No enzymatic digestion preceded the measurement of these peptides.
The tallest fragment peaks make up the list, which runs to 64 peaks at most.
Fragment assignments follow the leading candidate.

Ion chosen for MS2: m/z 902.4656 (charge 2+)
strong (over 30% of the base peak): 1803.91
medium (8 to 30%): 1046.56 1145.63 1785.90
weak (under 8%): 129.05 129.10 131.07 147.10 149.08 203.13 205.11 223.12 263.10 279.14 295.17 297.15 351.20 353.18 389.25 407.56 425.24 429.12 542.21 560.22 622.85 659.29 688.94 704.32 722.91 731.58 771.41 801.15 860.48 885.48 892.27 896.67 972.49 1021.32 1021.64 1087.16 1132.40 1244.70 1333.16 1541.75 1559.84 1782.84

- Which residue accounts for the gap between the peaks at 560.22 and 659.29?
  The distance between the peaks is 99.07, which fits the residue mass of valine (V), 99.07.

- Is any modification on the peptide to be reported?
  The answer is no.

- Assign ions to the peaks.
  {"y3": 389.25, "y7": 860.48, "y8": 1046.56, "y9": 1145.63, "y10": 1244.70, "y10++": 622.85, "y12++": 722.91, "y13": 1559.84, "b5": 560.22, "b6": 659.29, "y13-H2O++": 771.41, "b4-H2O": 429.12, "b5-H2O": 542.21, "parent": 1803.91}

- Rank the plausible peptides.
  EDDSLVVWKEVDLTR (0.99)

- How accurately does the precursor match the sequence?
  Theoretical m/z = 902.4598, thus error = +6.4 ppm.